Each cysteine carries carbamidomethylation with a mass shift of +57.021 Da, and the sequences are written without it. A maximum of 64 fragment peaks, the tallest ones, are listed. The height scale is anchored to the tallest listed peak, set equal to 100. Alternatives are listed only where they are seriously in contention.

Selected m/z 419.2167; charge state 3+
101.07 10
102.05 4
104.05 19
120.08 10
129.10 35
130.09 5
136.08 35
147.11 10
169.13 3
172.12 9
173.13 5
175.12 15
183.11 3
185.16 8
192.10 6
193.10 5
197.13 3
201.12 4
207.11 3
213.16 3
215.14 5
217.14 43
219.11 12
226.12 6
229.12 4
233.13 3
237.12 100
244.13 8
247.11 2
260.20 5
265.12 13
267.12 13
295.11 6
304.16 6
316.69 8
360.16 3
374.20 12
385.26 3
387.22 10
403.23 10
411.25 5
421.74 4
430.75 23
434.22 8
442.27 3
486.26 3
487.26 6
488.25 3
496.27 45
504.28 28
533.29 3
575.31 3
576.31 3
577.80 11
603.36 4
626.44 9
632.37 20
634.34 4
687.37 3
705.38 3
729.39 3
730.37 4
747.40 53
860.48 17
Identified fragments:
175.12 y_1 +R
304.16 y_2 +E
403.23 y_3 +V
504.28 y_4 +T
632.37 y_5 +K
316.69 y_5 2+
747.40 y_6 +D
374.20 y_6 2+
860.48 y_7 +I
430.75 y_7 2+
496.27 y_8 2+ +M
577.80 y_9 2+ +Y
265.12 b_2 +TY
486.26 y_4-H2O
244.13 y_4-NH3 2+
729.39 y_6-H2O
730.37 y_6-NH3
421.74 y_7-H2O 2+
247.11 b_2-H2O
237.12 a_2
173.13 internal TV-CO
183.11 internal TV-H2O
201.12 internal TV
229.12 internal ID
267.12 internal YM-CO
295.11 internal YM
360.16 internal MID
102.05 Imm-E
104.05 Imm-M
136.08 Imm-Y
Best match: TYMIDKTVER (prob. 99%)
PTMs: none
Calculated mass: 1254.6278 Da
Mass error: +0.4 ppm
Share of listed intensity explained: 66%
Bonds covered: 9 of 9
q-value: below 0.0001
Measured neutral mass: 1254.628 Da

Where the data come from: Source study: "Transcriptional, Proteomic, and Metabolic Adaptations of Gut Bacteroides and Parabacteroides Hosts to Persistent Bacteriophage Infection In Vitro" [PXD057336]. The sample was digested using trypsin. Acquisition details: instrument Orbitrap Exploris 480, fragmentation HCD.